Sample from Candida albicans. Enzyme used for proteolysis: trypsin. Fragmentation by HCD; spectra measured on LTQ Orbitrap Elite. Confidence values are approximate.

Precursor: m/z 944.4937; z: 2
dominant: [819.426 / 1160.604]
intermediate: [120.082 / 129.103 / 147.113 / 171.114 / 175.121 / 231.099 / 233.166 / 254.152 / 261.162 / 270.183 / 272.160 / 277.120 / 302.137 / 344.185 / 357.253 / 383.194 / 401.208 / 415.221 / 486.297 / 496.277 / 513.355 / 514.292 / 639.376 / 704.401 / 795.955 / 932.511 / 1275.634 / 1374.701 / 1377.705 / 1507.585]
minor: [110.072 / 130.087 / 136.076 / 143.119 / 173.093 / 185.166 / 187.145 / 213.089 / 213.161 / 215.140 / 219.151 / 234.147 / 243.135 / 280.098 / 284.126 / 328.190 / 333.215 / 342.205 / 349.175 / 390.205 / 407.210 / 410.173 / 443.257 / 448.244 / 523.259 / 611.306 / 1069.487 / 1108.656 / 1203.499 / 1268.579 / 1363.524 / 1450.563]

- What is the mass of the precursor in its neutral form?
  From (m/z − 1.00728) × 2 we get 1886.973 Da.

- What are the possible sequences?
  VATELVDPMIN[Deamidated]GNSLSVK (confidence 98%)

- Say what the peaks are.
  y1-H2O at 129.103; y1-NH3 at 130.087; a2 at 143.119; y1 at 147.113; b2 at 171.114; b3-H2O at 254.152; b3 at 272.160; ATE-H2O internal at 284.126; ATE internal at 302.137; LVD internal at 328.190; y3 at 333.215; ELV internal at 342.205; TEL internal at 344.185; b4-H2O at 383.194; b4 at 401.208; ATEL internal at 415.221; a5 at 486.297; b5-H2O at 496.277; b5 at 514.292; y7 at 704.401; y8 at 819.426; y9 at 932.511; y11 at 1160.604; y12 at 1275.634; y13 at 1374.701

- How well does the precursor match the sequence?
  The calculated m/z is 944.4902, so the error is +3.7 ppm.

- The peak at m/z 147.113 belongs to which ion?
  m/z 147.113 is y1: the last residue (K), charge 1+.

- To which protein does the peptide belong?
  Tubulin tyrosine ligase (CAALFM_C401730CA, A0A1D8PLC3), residues 678 to 695.

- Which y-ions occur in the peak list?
  y1, y3, y7, y8, y9, y11, y12 and y13.